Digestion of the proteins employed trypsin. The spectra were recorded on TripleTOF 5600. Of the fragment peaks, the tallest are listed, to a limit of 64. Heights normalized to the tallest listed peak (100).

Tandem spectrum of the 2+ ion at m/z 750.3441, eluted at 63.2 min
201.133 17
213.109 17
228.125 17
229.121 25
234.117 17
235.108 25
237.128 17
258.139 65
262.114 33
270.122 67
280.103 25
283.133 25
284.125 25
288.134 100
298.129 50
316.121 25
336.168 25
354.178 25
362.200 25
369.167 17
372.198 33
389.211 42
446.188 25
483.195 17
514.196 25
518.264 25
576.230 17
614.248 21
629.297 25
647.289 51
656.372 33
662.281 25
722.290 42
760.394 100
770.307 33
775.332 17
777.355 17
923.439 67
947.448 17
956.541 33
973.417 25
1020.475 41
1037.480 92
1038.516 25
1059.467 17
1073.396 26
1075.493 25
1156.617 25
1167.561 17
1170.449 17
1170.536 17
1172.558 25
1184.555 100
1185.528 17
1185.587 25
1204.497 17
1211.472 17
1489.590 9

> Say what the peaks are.
y3: 389.211
y4: 518.264
y5: 647.289
y6: 760.394
y7: 923.439
y8: 1037.480
y9: 1184.555
b2: 316.121
y2-NH3: 258.139
y5-H2O: 629.297
y8-NH3: 1020.475
b5-H2O: 722.290
a2: 288.134

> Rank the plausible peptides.
EWFNYLEENQK
Conf.: 99%

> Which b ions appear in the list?
b2.